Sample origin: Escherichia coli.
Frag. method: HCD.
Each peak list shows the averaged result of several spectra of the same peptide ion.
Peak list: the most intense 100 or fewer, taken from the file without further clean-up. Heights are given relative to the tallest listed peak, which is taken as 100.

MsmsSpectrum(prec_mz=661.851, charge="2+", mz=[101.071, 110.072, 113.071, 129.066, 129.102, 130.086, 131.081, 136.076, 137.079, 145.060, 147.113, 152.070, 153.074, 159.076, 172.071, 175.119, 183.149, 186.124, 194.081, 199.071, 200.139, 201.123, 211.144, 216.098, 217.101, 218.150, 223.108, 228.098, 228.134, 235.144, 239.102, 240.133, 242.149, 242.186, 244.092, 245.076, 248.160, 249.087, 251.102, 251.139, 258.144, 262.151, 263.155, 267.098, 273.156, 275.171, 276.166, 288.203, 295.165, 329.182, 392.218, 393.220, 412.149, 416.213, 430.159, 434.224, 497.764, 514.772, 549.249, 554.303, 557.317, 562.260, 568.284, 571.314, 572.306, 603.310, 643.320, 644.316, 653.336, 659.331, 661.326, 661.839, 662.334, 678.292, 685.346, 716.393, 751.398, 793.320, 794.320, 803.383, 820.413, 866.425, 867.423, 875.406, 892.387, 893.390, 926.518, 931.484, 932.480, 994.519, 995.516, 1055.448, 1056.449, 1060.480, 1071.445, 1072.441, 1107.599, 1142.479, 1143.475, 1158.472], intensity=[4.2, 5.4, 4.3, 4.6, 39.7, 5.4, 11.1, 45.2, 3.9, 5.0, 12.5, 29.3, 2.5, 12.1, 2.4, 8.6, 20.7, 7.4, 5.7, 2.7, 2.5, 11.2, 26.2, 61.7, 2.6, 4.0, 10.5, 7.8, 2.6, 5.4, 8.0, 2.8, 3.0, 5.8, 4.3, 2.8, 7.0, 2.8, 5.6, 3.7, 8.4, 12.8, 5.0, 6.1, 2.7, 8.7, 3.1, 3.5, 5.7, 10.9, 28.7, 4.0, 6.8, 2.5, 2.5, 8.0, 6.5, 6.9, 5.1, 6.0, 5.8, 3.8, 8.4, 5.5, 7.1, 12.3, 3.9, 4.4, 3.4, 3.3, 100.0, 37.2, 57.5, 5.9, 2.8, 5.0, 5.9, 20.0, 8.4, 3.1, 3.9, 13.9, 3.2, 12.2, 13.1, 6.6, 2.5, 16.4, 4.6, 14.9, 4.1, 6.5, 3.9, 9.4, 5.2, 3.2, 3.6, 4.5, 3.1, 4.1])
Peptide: TNIKDSSGKPLY
ID confidence: 99%
Chemical formula: C58H95N15O20
Share of listed intensity explained: 28%
Bonds covered: 9 of 11
Protein match: Phosphate-binding protein PstS (pstS, P0AG82)
Taxon: Escherichia coli
Identified fragments: 136.076 -> Imm-Y; 137.079 -> Imm-Y 13C; 199.071 -> b2-NH3; 216.098 -> b2; 217.101 -> b2 13C; 273.156 -> internal SGK; 295.165 -> y2; 329.182 -> b3; 392.218 -> y3; 393.220 -> y3 13C; 497.764 -> y9 2+; 514.772 -> b10 2+; 554.303 -> y10 2+; 571.314 -> b11 2+; 572.306 -> b5; 653.336 -> precursor-NH3 2+; 659.331 -> b6; 751.398 -> y7; 803.383 -> b8; 866.425 -> y8; 867.423 -> y8 13C; 931.484 -> b9; 932.480 -> b9 13C; 994.519 -> y9; 995.516 -> y9 13C; 1107.599 -> y10